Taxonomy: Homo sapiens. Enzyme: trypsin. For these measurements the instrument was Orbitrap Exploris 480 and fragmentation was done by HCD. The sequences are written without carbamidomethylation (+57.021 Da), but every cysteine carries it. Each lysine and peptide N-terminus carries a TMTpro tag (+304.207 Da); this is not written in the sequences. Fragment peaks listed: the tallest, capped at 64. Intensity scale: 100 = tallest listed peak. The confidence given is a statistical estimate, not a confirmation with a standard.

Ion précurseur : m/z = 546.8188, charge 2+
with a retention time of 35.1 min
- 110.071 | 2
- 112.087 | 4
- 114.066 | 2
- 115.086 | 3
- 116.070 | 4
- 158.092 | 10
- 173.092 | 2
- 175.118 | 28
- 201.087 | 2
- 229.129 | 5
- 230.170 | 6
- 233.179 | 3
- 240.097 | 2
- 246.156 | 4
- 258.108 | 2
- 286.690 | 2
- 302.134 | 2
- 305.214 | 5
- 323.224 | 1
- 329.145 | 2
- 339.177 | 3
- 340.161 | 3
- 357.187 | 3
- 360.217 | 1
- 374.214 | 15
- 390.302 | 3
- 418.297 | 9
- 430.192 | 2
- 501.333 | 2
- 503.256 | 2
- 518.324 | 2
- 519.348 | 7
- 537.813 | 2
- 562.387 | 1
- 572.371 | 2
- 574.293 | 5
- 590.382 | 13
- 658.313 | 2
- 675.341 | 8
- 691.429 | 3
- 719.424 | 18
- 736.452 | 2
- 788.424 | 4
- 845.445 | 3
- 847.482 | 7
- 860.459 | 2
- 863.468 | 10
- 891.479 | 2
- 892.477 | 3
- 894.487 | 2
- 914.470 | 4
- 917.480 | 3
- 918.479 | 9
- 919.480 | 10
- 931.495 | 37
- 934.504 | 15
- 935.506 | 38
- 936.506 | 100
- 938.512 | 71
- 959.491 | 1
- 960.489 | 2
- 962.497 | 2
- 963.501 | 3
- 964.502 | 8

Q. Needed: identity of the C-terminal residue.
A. R, that is, arginine.

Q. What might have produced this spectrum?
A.
#1 LTAEQAR [0.99]

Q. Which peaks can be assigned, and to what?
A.
y1 175.118
y2 246.156
y3 374.214
y4 503.256
y5 574.293
y6 675.341
b1 418.297
b2 519.348
b3 590.382
b4 719.424
b5 847.482
y1-NH3 158.092
y2-NH3 229.129
y3-NH3 357.187
y6-NH3 658.313
b2-H2O 501.333
b3-H2O 572.371
a1 390.302
a3 562.387
a4 691.429
prec-H2O 2+ 537.813
int. TAE 302.134
int. AEQ 329.145
int. TAEQ 430.192
R-NH3 immonium 112.087
cleaved tag 305.214

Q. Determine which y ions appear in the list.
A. y1, y2, y3, y4, y5 and y6.

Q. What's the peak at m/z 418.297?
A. Peak at m/z 418.297, assigned b1: the first residue (L), charge 1+.

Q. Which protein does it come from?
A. Laminin subunit alpha-5 (LAMA5, O15230), residues 1175 to 1181.